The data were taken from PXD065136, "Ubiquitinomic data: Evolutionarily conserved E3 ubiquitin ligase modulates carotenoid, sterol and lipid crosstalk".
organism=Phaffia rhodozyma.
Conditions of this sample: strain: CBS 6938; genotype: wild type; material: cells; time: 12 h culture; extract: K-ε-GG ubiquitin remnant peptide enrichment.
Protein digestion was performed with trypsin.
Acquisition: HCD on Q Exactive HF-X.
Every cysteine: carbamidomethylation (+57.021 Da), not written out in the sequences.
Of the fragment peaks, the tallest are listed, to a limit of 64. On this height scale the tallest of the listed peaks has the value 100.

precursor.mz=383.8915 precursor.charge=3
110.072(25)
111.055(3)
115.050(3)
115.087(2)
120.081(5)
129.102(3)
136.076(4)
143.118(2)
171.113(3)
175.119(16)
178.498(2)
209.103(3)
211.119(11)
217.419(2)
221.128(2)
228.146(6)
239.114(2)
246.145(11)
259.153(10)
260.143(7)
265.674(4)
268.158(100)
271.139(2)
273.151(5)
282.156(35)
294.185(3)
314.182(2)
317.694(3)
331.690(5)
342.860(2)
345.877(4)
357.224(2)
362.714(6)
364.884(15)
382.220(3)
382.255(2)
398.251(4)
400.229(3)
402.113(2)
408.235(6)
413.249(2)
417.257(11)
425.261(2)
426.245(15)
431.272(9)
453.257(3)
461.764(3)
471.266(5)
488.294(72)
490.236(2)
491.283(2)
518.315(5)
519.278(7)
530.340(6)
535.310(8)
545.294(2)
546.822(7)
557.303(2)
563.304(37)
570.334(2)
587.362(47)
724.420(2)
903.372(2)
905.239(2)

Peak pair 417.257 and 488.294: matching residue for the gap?
Gap of 71.037 observed, consistent with residue mass 71.037 for alanine (A).

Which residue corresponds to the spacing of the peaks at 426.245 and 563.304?
They sit 137.059 apart, and that matches histidine (H) (residue mass 137.059).

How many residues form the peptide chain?
The peptide has 9 residues.

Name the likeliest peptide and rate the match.
ARPTHVAK(gg)R
Confidence: very high, 99%

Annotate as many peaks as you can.
y1 = 175.12, y2 = 417.26, y3 = 488.29, y4 = 587.36, y4++ = 294.19, y5 = 724.42, y5++ = 362.71, y7++ = 461.76, b2 = 228.15, b4 = 426.25, b5 = 563.30, b5++ = 282.16, b6++ = 331.69, y2-NH3 = 400.23, y3-NH3 = 471.27, y4-NH3 = 570.33, b2-NH3 = 211.12, b4-H2O = 408.24, b5-H2O = 545.29, b5-H2O++ = 273.15, a4 = 398.25, a5 = 535.31, int VA-CO = 143.12, int VA = 171.11, int TH = 239.11, int AK(gg) = 314.18, int VAK(gg) = 413.25, imm. H = 110.07

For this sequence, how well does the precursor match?
Calculation gives m/z 383.8915, hence an error of 0.0 ppm.